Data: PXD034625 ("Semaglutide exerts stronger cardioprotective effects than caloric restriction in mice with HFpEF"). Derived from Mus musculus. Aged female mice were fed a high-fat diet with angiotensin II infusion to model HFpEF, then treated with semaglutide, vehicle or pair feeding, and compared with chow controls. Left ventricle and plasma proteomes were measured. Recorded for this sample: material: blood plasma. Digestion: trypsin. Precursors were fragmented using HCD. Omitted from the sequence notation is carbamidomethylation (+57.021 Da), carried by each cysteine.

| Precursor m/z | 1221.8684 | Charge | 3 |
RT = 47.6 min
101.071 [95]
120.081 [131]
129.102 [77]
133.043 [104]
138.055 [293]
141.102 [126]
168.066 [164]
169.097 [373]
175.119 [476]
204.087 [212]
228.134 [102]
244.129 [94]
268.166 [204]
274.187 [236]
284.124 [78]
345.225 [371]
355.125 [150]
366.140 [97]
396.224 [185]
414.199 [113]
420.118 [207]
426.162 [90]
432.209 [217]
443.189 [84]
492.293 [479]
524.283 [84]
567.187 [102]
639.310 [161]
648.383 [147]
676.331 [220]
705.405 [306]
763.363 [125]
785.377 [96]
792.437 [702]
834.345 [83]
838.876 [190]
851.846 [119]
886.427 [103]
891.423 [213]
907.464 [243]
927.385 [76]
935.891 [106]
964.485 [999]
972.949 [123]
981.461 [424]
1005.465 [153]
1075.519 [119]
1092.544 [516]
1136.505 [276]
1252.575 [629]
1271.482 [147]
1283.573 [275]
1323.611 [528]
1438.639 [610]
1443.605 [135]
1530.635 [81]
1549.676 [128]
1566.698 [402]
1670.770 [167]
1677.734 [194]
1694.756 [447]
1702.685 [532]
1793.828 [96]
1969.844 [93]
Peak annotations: 175.12: y1, 274.19: y2, 345.23: y3, 492.29: y4, 648.38: y6, 705.41: y7, 792.44: y8, 907.46: y9, 964.49: y10, 1092.54: y11, 1252.58: y12, 1323.61: y13, 1438.64: y14, 1566.70: y15, 1694.76: y16, 1793.83: y17, 981.46: y19^2, 244.13: b2, 432.21: b4, 676.33: b6, 763.36: b7, 891.42: b8, 1005.47: b9, 1136.51: b10, 1283.57: b11, 1443.61: b12, 1530.64: b13, 1702.69: b15, 851.85: b15^2, 935.89: b17^2, 1969.84: b18, 1075.52: y11-NH3, 1549.68: y15-NH3, 1677.73: y16-NH3, 838.88: y16-H2O^2, 972.95: y19-NH3^2, 414.20: b4-H2O, 927.39: b17-NH3^2, 141.10: internal-PA-CO, 169.10: internal-PA, 228.13: internal-VQ, 268.17: internal-PAV, 284.12: internal-DPA, 396.22: internal-PAVQ, 420.12: internal-CSGD, 443.19: internal-QQDA, 524.28: internal-PAVQQ, 639.31: internal-PAVQQD, 101.07: imm. Q, 120.08: imm. F, 133.04: imm. C(cam)
Peptide call: KDTSPFSQNMFCSGDPAVQQDACQGDSGGVFAVR (very high)
Modified residues: only the fixed ones; Molecular formula: C152H231N45O55S3; Precursor mass error: +0.3 ppm; Share of listed intensity explained: 88%; Backbone bonds with an ion: 27 of 33; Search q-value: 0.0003; Observed mass: 3662.583 Da; Residues the ladder does not order: K1-D2, T3-S4, P5-F6, G14-D15, P16-A17, G29-V30